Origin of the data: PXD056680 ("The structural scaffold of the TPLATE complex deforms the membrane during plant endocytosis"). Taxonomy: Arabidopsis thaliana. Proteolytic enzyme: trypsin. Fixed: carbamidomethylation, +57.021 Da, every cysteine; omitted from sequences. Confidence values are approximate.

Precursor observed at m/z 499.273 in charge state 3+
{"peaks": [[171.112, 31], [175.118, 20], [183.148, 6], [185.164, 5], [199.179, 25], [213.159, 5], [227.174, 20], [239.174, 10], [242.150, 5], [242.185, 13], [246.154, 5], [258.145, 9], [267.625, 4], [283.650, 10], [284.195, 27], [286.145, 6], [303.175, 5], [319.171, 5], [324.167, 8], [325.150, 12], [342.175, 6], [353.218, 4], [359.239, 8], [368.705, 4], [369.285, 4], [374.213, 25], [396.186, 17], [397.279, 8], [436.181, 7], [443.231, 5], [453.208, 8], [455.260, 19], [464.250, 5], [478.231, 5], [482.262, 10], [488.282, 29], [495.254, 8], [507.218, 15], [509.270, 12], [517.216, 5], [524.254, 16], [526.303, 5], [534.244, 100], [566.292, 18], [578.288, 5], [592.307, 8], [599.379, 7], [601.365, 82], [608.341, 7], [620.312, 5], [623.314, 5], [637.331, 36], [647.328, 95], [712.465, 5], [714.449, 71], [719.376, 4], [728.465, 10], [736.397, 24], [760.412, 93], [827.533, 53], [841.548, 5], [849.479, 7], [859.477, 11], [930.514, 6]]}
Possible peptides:
#1 LQD[Dehydrated]VQAVLLCAQR [probable]
Modified residues: dehydration on D3
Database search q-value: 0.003
Neutral mass: 1494.797 Da
Marked peaks: 175.118 = y1+ | 303.175 = y2+ | 374.213 = y3+ | 534.244 = y4+ | 267.625 = y4++ | 647.328 = y5+ | 324.167 = y5++ | 760.412 = y6+ | 859.477 = y7+ | 930.514 = y8+ | 242.150 = b2+ | 566.292 = b5+ | 637.331 = b6+ | 736.397 = b7+ | 849.479 = b8+ | 517.216 = y4-NH3+ | 719.376 = b7-NH3+ | 171.112 = AV internal | 185.164 = VL-CO internal | 199.179 = LL-CO internal | 213.159 = VL internal | 227.174 = LL internal | 284.195 = AVL internal | 325.150 = QD[Dehydrated]V internal | 396.186 = D[Dehydrated]VQA internal | 397.279 = AVLL internal | 453.208 = QD[Dehydrated]VQ internal